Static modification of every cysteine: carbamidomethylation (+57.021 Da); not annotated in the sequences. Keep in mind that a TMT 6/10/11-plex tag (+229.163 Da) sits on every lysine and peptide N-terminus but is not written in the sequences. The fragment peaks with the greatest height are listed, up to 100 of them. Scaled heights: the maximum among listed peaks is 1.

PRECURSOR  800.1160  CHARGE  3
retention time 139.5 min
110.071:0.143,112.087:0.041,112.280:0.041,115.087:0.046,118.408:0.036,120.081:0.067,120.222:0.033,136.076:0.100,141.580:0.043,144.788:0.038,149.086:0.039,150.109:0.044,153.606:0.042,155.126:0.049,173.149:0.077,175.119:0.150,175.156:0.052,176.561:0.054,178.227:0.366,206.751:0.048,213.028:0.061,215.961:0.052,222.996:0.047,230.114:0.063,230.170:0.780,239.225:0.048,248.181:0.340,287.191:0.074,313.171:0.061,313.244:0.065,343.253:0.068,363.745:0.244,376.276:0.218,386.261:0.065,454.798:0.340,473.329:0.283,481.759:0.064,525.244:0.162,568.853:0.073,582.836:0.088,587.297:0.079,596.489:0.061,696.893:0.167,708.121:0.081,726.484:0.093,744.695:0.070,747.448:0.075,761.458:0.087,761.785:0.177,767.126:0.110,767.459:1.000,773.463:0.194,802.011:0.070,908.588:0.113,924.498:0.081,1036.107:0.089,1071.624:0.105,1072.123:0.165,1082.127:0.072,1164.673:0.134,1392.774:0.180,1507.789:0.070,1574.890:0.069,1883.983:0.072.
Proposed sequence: GYIKEDLDLS(+79.97)PRPK - strong, 90%
Chemical formula: C97[13C]12H180N22[15N]3O32P | Precursor error: -0.7 ppm | Share of listed intensity explained: 49% | Cleavages seen: 6 of 13 | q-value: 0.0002 | From protein: DNA endonuclease RBBP8 (Rbbp8, Q80YR6) | Residues: 862-875 | Residues the ladder does not order: Y2-D6, L7-D8, L9-S10, P11-R12
Annotated peaks:
767.459: precursor-H3PO4+++
230.170: cleaved tag
454.798: y(6)-H3PO4++
473.329: y(2)+
363.745: y(4)++
376.276: y(1)+
1392.774: b(8)+
696.893: b(8)++
1164.673: b(6)+
908.588: y(6)-H3PO4+
136.076: imm(Y)
726.484: y(4)+
582.836: b(6)++
287.191: b(1)+
568.853: y(8)-H3PO4++
1574.890: b(10)-H3PO4+
112.087: imm(R-NH3)

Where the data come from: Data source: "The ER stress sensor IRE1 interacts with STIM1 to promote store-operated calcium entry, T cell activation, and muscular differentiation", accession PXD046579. Biological source: Mus musculus. Sample details: strain: mouse embryonic fibroblasts; material: cells; medium: 25 mM glucose medium; extract: Fe-NTA phosphopeptide enrichment; mixed genotypes: IRE1 knockout and IRE1 knockout with IRE1-HA re-expression. Enzymatic digestion was performed using trypsin. Precursors were fragmented using HCD; instrument: Orbitrap Fusion Lumos.